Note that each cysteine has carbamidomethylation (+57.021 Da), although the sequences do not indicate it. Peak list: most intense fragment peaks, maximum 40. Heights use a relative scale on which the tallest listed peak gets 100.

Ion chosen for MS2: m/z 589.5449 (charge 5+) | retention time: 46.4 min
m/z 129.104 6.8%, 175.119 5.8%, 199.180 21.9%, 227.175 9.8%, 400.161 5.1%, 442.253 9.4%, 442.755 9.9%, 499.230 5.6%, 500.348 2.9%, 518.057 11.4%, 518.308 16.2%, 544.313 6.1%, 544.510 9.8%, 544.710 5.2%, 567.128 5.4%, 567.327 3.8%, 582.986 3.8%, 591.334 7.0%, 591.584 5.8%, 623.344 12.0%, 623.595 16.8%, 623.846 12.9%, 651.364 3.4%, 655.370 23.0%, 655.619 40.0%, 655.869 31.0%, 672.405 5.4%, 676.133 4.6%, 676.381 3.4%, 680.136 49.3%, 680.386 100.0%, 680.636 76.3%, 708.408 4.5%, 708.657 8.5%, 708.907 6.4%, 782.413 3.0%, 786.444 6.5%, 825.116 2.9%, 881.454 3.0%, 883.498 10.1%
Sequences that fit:
  LIVKEYEVRSSGRVVSLSTPIIWRR: tentative
Assigned peaks: 175.119 -> y1 | 544.313 -> y23^5 | 227.175 -> b2 | 199.180 -> a2 | 544.510 -> y23^5+i | 544.710 -> y23^5+2i

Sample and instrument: Organism(s): Homo sapiens. Digestion of the proteins employed trypsin. Ions fragmented via HCD.